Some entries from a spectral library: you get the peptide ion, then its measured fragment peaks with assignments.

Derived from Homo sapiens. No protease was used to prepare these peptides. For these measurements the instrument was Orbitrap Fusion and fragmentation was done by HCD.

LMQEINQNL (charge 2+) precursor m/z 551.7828
-----
84.044 : 20 = E-H2O immonium
84.081 : 11
86.096 : 100 = L/I immonium
87.055 : 16 = N immonium
101.071 : 23 = Q immonium
104.053 : 6 = M immonium
110.071 : 7
120.081 : 14
129.102 : 12
132.077 : 6
132.102 : 16 = y_1+
136.076 : 7
169.134 : 29
173.129 : 5
173.483 : 11
197.129 : 6
212.092 : 6
217.137 : 23 = a_2+
226.083 : 9
228.134 : 6 = y_2-H2O+
229.118 : 7 = y_2-NH3+
230.114 : 4 = int(QE-CO)
240.098 : 6 = int(QE-H2O)
243.109 : 19 = int(NQ)
243.134 : 6 = int(EI)
245.132 : 11 = b_2+
246.145 : 14 = y_2+
258.109 : 18 = int(QE)
260.107 : 9 = int(MQ)
265.155 : 4
294.146 : 5
323.098 : 5
339.166 : 5
341.110 : 4
354.166 : 5
356.193 : 5 = y_3-H2O+
357.152 : 7 = int(NQN)
358.136 : 14
371.193 : 9 = int(QEI)
373.191 : 16 = b_3+
374.202 : 4 = y_3+
389.150 : 8 = int(MQE)
454.194 : 5
471.220 : 16 = y_4-NH3+
486.235 : 7
486.730 : 6
488.247 : 53 = y_4+
498.304 : 8
502.234 : 37 = b_4+
505.234 : 7
542.776 : 6 = p-H2O++
543.271 : 11 = p-NH3++
587.323 : 11 = a_5+
597.309 : 4 = b_5-H2O+
597.373 : 17
601.331 : 4 = y_5+
615.318 : 64 = b_5+
729.361 : 11 = b_6+
837.540 : 4
840.397 : 5 = b_7-NH3+
857.419 : 15 = b_7+
954.438 : 5 = b_8-NH3+
971.463 : 10 = b_8+
972.448 : 29 = y_8-NH3+
-----
Match probability: 0.99

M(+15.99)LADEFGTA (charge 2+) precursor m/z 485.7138
-----
84.044 : 6 = E-H2O immonium
84.080 : 5
86.096 : 32 = L/I immonium
90.054 : 16 = y_1+
96.044 : 3
102.054 : 6 = E immonium
113.070 : 6
118.086 : 8
120.080 : 37 = F immonium
129.102 : 6
131.081 : 10 = int(GT-CO)
136.075 : 5
141.065 : 5 = int(GT-H2O)
141.102 : 5
143.118 : 4
159.076 : 13 = int(GT)
159.113 : 3
166.086 : 5
169.133 : 14
173.092 : 10 = y_2-H2O+
173.128 : 5
173.480 : 8
187.071 : 4 = int(AD)
191.102 : 19 = y_2+
197.128 : 5 = b_2-CH4SO+
205.118 : 8
230.113 : 22 = y_3-H2O+
233.131 : 27 = a_2+
245.076 : 4 = int(DE)
247.111 : 8
248.124 : 4 = y_3+
261.126 : 18 = b_2+
292.129 : 3
316.113 : 4 = int(ADE)
332.163 : 8 = b_3+
377.181 : 7 = y_4-H2O+
383.193 : 3 = b_4-CH4SO+
390.665 : 5
403.931 : 3
408.183 : 3
410.174 : 4
418.186 : 12
422.178 : 3
427.192 : 17
432.183 : 5
441.189 : 20
444.708 : 11
447.191 : 7 = b_4+
462.969 : 4
467.702 : 4
476.707 : 100 = p-H2O++
512.235 : 3 = b_5-CH4SO+
538.232 : 4
576.235 : 12 = b_5+
621.252 : 5 = y_6-H2O+
651.315 : 5
692.288 : 12 = y_7-H2O+
716.323 : 5 = b_7-CH4SO+
723.302 : 8 = b_6+
766.343 : 4
780.321 : 24 = b_7+
853.375 : 5 = a_8+
863.360 : 4 = b_8-H2O+
881.370 : 11 = b_8+
-----
Match probability: 0.99